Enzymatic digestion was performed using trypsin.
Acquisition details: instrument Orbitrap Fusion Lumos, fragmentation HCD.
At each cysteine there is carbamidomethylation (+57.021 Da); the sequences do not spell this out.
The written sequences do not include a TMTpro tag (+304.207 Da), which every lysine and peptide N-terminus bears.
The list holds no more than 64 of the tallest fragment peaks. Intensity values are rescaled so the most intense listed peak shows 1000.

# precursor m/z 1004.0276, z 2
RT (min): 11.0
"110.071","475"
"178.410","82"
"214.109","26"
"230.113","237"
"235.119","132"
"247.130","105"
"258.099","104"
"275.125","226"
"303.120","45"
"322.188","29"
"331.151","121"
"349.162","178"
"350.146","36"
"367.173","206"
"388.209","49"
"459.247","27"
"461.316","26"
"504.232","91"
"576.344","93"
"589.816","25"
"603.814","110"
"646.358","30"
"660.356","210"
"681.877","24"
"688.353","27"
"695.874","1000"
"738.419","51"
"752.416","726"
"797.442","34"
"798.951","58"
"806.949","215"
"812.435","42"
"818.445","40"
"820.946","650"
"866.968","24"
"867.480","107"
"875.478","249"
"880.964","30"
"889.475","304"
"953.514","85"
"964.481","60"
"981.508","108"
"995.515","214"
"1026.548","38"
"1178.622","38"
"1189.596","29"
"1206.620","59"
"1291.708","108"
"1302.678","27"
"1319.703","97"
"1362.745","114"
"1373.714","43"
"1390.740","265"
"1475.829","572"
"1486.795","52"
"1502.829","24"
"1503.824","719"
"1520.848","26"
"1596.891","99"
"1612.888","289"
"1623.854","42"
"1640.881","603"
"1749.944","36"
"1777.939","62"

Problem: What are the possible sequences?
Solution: RDQNYPGAIAIHHPN
Confidence: almost certain

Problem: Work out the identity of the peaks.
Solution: 695.874 (b10(2+)), 752.416 (b11(2+)), 1503.824 (b11), 820.946 (b12(2+)), 1640.881 (b12), 1475.829 (a11), 110.071 (immonium H), 889.475 (b13(2+)), 1612.888 (a12), 1390.740 (b10), 230.113 (y2), 275.125 (int. HH), 995.515 (precursor-NH3(2+)), 660.356 (b9(2+)), 367.173 (y3), 349.162 (y3-H2O), 235.119 (int. HP), 1362.745 (a10), 603.814 (b8(2+)), 1291.708 (a9), 981.508 (b5), 247.130 (int. HH-CO), 1319.703 (b9), 576.344 (b2), 504.232 (y4), 953.514 (a5), 1777.939 (b13), 964.481 (b5-NH3), 1206.620 (b8), 1486.795 (b11-NH3), 388.209 (int. IHH), 1373.714 (b10-NH3), 812.435 (b12-NH3(2+)), 1623.854 (b12-NH3), 818.445 (b4), 1178.622 (a8), 1026.548 (y10), 1749.944 (a13), 350.146 (y3-NH3), 880.964 (b13-NH3(2+)), 322.188 (int. AIH), 688.353 (y6), 459.247 (int. AIHH), 1302.678 (b9-NH3), 461.316 (b1)

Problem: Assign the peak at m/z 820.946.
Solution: The annotation at m/z 820.946 is b12(2+), which stands for the first 12 residues (RDQNYPGAIAIH), charge 2+.

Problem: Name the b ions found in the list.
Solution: b1, b2, b4, b5, b8, b9, b10, b11, b12 and b13.

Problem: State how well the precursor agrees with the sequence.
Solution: The calculated m/z equals 1004.0276; accordingly, the error equals 0.0 ppm.

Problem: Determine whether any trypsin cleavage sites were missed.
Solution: n = 1; after R1.